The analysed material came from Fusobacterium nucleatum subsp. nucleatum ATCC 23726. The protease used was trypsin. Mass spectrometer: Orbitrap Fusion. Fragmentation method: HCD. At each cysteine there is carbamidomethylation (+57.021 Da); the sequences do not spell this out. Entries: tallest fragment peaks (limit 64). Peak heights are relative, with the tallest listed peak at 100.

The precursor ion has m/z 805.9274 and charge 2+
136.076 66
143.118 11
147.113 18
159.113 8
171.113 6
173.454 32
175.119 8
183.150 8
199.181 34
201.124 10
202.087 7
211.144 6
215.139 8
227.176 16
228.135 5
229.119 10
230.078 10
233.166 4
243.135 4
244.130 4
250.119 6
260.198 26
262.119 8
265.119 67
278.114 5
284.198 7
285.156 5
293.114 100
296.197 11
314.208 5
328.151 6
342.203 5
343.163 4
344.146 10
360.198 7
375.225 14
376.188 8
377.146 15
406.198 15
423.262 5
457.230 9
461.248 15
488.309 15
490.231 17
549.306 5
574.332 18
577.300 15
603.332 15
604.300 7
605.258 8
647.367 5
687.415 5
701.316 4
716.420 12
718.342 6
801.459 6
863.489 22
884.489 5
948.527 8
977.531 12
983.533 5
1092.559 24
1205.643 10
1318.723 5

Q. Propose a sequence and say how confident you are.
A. YELIDNFLDIDLK
Estimated confidence: high

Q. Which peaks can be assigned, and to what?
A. 136.076 is immonium Y | 147.113 is y1 | 199.181 is internal-LI-CO | 201.124 is internal-ID-CO | 215.139 is internal-EL-CO | 227.176 is internal-LI | 229.119 is internal-ID | 230.078 is internal-DN | 243.135 is internal-EL | 260.198 is y2 | 262.119 is internal-NF | 265.119 is a2 | 293.114 is b2 | 342.203 is internal-LID | 343.163 is internal-IDN | 344.146 is internal-DID | 375.225 is y3 | 376.188 is internal-FLD | 377.146 is internal-DNF | 406.198 is b3 | 457.230 is internal-LDID | 488.309 is y4 | 490.231 is internal-IDNF | 603.332 is y5 | 716.420 is y6 | 863.489 is y7 | 977.531 is y8 | 1092.559 is y9 | 1205.643 is y10 | 1318.723 is y11

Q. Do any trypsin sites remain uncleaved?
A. Missed sites: 0.

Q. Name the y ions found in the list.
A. y1, y2, y3, y4, y5, y6, y7, y8, y9, y10 and y11.